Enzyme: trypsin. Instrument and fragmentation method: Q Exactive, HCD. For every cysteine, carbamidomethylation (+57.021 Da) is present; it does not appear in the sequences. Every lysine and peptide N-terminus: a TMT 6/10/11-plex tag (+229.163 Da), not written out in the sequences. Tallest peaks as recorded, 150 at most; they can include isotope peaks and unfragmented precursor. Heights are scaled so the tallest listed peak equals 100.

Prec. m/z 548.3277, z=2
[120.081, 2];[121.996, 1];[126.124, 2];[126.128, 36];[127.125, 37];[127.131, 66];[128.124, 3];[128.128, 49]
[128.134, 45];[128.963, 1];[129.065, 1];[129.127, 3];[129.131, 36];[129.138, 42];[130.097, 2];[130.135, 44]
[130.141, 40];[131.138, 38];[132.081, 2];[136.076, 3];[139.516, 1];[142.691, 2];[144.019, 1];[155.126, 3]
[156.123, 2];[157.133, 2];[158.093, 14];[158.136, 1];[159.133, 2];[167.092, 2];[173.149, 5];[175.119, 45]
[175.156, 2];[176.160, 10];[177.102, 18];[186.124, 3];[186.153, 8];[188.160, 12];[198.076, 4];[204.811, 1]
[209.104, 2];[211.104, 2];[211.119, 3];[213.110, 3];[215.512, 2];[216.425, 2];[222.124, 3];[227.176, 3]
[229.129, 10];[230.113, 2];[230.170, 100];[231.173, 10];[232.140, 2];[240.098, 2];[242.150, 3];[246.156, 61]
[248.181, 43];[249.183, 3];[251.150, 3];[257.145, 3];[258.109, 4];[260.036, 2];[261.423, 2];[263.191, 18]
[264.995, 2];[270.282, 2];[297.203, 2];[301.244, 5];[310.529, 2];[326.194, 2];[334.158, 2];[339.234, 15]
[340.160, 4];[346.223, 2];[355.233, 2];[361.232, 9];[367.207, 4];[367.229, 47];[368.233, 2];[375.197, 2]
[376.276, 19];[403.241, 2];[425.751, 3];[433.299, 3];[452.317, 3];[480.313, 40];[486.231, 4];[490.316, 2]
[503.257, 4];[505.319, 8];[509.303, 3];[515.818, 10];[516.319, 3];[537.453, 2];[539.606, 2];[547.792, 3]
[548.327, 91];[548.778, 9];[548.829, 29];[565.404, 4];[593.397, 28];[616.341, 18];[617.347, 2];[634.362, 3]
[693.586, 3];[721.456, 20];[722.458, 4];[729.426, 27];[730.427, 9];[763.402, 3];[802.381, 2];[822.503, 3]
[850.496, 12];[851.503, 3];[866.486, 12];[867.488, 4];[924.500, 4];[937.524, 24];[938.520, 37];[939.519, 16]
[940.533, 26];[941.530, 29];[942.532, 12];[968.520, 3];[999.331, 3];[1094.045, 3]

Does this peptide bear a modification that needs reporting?
No, none.

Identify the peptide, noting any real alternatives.
#1 HLLQEAR, very strong

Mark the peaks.
230.170 tag ion | 548.327 p^2 | 127.131 reporter ion | 246.156 y(2) | 128.128 reporter ion | 367.229 b(1) | 128.134 reporter ion | 175.119 y(1) | 130.135 reporter ion | 129.138 reporter ion | 480.313 b(2) | 130.141 reporter ion | 131.138 reporter ion | 127.125 reporter ion | 129.131 reporter ion | 126.128 reporter ion | 548.829 p^2 iso1 | 593.397 b(3) | 729.426 y(6) | 721.456 b(4) | 616.341 y(5) | 339.234 a(1) | 158.093 y(1)-NH3 | 850.496 b(5) | 229.129 y(2)-NH3 | 231.173 tag ion iso1 | 730.427 y(6) iso1 | 361.232 b(4)^2 | 565.404 a(3) | 258.109 QE internal | 722.458 b(4) iso1 | 486.231 y(4)-NH3 | 503.257 y(4) | 822.503 a(5) | 425.751 b(5)^2 | 242.150 LQ internal | 227.176 LL internal | 128.124 reporter ion | 851.503 b(5) iso1 | 452.317 a(2) | 129.127 reporter ion | 375.197 y(3) | 368.233 b(1) iso1 | 126.124 reporter ion | 230.113 QE-CO internal | 617.347 y(5) iso1 | 355.233 LLQ internal | 240.098 QE-H2O internal

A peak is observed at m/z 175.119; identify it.
The signal at m/z 175.119 corresponds to y(1), namely the last residue (R), charge 1+.